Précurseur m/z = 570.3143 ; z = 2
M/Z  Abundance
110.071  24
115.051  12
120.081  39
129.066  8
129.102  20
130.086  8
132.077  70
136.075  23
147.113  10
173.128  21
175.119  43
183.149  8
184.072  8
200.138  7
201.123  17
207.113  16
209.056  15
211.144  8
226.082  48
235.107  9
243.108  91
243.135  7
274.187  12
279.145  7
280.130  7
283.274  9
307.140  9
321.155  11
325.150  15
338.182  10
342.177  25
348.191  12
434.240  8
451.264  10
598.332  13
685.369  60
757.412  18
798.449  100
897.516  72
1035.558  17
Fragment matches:
m/z 175.119: y1
m/z 338.182: y2
m/z 451.264: y3
m/z 598.332: y4
m/z 685.369: y5
m/z 798.449: y6
m/z 897.516: y7
m/z 243.108: b2
m/z 342.177: b3
m/z 321.155: y2-NH3
m/z 434.240: y3-NH3
m/z 226.082: b2-NH3
m/z 325.150: b3-NH3
m/z 173.128: internal LS-CO
m/z 201.123: internal LS
m/z 207.113: internal SF-CO
m/z 235.107: internal SF
m/z 348.191: internal LSF
m/z 120.081: imm(F)
m/z 136.075: imm(Y)
Proposed sequence: NQVLSFLYR, probability 0.99
Modified residues: none | Error: +0.5 ppm | Share of listed intensity explained: 69% | Backbone bonds with an ion: 7 of 8 | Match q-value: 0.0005 | Precursor neutral mass: 1138.614 Da | Order not shown by the fragments: N1-Q2

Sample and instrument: The proteins were cleaved with trypsin. Recorded with HCD fragmentation (instrument: Q Exactive).